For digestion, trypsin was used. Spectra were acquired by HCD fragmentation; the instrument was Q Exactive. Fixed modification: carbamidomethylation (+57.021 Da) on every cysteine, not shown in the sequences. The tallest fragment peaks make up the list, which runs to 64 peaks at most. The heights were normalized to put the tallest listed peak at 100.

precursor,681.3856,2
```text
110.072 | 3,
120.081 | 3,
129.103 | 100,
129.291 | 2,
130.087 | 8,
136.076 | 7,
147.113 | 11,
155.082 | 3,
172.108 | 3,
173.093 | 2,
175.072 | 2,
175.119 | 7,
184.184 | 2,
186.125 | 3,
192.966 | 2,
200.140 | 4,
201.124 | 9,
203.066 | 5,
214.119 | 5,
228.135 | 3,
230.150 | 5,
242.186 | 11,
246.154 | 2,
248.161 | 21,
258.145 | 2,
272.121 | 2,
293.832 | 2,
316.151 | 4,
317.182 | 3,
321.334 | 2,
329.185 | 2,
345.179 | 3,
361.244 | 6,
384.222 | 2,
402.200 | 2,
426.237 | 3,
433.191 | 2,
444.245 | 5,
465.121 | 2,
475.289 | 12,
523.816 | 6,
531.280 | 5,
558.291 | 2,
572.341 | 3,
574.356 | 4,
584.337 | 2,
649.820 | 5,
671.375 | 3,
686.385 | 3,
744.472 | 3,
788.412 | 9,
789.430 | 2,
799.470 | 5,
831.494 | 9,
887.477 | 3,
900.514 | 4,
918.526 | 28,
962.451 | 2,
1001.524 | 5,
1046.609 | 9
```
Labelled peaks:
* 129.103 = y1-H2O
* 130.087 = y1-NH3
* 147.113 = y1
* 175.072 = a2
* 186.125 = int VN-CO
* 200.140 = int NI-CO
* 203.066 = b2
* 214.119 = int VN
* 228.135 = int NI
* 230.150 = y2-H2O
* 242.186 = int LK
* 248.161 = y2
* 258.145 = int SGL
* 316.151 = b3
* 329.185 = int NIT
* 345.179 = int SSGL
* 361.244 = y3
* 384.222 = int GLVN
* 426.237 = b4-H2O
* 444.245 = b4
* 475.289 = y4
* 523.816 = y10++
* 531.280 = b5
* 574.356 = y5
* 788.412 = b8
* 831.494 = y8
* 887.477 = b9
* 900.514 = y9-H2O
* 918.526 = y9
* 1001.524 = b10
* 1046.609 = y10
Peptide call: SDLKSSGLVNITK [99%]
Matched intensity: 77%
Backbone bonds with an ion: 9 of 12
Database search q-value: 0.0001
Measured neutral mass: 1360.757 Da